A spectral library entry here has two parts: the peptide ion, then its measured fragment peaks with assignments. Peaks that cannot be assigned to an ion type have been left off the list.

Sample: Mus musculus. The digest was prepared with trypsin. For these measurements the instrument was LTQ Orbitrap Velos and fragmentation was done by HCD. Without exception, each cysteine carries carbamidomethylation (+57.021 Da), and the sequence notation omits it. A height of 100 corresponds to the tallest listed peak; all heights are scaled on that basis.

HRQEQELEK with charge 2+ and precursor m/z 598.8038
84.081, 57 "imm(K-NH3)"
86.097, 28 "imm(L/I)"
102.055, 20 "imm(E)"
110.072, 33 "imm(H)"
129.101, 62 "y1-H2O"
130.086, 45 "y1-NH3"
147.112, 60 "y1"
258.145, 39 "y2-H2O"
276.159, 26 "y2"
294.166, 16 "b2"
340.171, 43 "b5++"
404.690, 100 "b6++"
461.232, 19 "b7++"
551.260, 20 "b4"
679.325, 16 "b5"
808.365, 57 "b6"
Assignment confidence: 99%

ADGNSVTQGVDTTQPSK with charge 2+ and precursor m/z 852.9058
129.101, 13 "y1-H2O"
147.113, 12 "y1"
172.073, 10 "int(GN)"
185.093, 9 "int(PS)"
187.072, 16 "b2"
216.135, 8 "y2-H2O"
230.114, 13 "int(TQ)"
234.144, 25 "y2"
259.104, 10 "int(GNS)"
313.185, 8 "y3-H2O"
331.198, 100 "y3"
427.161, 12 "b5-H2O"
441.244, 18 "y4-H2O"
442.231, 28 "y4-NH3"
445.176, 7 "b5"
560.299, 11 "y5"
661.348, 21 "y6"
776.383, 17 "y7"
932.467, 31 "y9"
1161.569, 35 "y11"
Assignment confidence: 99%

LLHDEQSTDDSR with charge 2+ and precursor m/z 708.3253
110.071, 92 "imm(H)"
175.119, 29 "y1"
199.181, 10 "a2"
245.128, 7 "y2-NH3"
251.151, 7 "int(LH)"
253.091, 35 "int(HD)"
262.151, 100 "y2"
364.233, 13 "b3"
377.176, 17 "y3"
595.234, 20 "y10++"
680.287, 11 "y6"
808.343, 15 "y7"
1052.400, 37 "y9"
Assignment confidence: 99%